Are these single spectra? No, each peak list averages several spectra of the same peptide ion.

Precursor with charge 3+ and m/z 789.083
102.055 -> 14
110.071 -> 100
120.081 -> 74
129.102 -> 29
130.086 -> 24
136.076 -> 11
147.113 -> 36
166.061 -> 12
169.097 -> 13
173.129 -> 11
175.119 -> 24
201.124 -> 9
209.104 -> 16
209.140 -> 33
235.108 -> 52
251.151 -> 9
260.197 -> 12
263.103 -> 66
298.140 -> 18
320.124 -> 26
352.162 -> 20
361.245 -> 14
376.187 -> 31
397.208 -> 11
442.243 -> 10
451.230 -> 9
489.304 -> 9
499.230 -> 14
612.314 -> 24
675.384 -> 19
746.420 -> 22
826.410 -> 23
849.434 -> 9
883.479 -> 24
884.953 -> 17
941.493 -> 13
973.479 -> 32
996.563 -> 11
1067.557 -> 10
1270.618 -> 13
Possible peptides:
* DFIVHVDFPAEVIHAWQTLK | 99%
Matched intensity: 81%; Source protein: Protein YdcF (ydcF, P34209); Protein positions: 232-251; Organism: Escherichia coli; Stretches of unproven order: D1-F2, V4-H5, V6-D7, P9-E11
Assignments:
- imm(E), 102.055
- imm(H), 110.071
- imm(F), 120.081
- y(1)-H2O, 129.102
- y(1)-NH3, 130.086
- y(1), 147.113
- internal PA, 169.097
- internal HA, 209.104
- a(2), 235.108
- internal IH, 251.151
- y(2), 260.197
- b(2), 263.103
- internal PAE, 298.140
- internal HVD, 352.162
- y(3), 361.245
- b(3), 376.187
- internal PAEV, 397.208
- y(7)++, 442.243
- internal VHVD, 451.230
- y(4), 489.304
- internal HVDF, 499.230
- b(5), 612.314
- y(5), 675.384
- y(6), 746.420
- b(7), 826.410
- y(7), 883.479
- b(8), 973.479
- y(8), 996.563
- b(11), 1270.618

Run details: Sampled organism(s): Escherichia coli. Tandem mass spectra were obtained by HCD.